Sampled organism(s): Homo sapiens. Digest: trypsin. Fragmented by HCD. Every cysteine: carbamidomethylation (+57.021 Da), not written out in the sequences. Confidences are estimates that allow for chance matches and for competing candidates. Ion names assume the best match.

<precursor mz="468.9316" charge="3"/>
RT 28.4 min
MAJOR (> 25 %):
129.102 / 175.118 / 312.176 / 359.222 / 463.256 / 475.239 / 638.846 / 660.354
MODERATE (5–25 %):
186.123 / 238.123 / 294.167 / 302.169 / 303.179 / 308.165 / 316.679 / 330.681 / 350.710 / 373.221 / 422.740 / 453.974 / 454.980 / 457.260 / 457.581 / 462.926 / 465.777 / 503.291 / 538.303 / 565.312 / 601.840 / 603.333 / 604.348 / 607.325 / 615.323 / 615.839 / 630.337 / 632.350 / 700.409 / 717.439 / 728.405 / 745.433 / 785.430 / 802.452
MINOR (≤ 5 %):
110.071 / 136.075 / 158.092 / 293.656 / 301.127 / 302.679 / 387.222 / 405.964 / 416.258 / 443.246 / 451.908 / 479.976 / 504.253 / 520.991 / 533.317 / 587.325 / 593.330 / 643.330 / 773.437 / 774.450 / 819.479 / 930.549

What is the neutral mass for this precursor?
The expression (m/z − 1.00728) × 3 evaluates to 1403.773 Da.

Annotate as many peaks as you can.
{"y1": 175.118, "y2": 312.176, "y3": 475.239, "y3++": 238.123, "y4": 603.333, "y4++": 302.169, "y5": 660.354, "y5++": 330.681, "y6": 773.437, "y6++": 387.222, "y7++": 422.740, "y9++": 565.312, "y10++": 638.846, "b5": 632.350, "b5++": 316.679, "b6": 745.433, "b6++": 373.221, "b7": 802.452, "b8": 930.549, "b8++": 465.777, "b10++": 615.839, "y1-NH3": 158.092, "y2-H2O": 294.167, "y4-NH3++": 293.656, "y5-NH3": 643.330, "y10-NH3++": 630.337, "b5-NH3": 615.323, "b5-NH3++": 308.165, "b6-NH3": 728.405, "b7-NH3": 785.430, "b8-NH3++": 457.260, "b9-H2O++": 538.303, "b10-NH3++": 607.325, "a6": 717.439, "precursor-H2O+++": 462.926, "precursor-NH3+++": 463.256, "int(GK)": 186.123, "int(YH)": 301.127, "int(FREA)": 504.253, "immonium H": 110.071, "immonium Y": 136.075}

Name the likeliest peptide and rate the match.
#1 KFREAIGKYHR (0.99)

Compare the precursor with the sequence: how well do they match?
The expected m/z is 468.9335, making the error -4.0 ppm.

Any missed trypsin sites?
3 in total, after K1, R3 and K8.

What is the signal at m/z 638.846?
At m/z 638.846 the ion is y10++, which denotes the last 10 residues (FREAIGKYHR), charge 2+.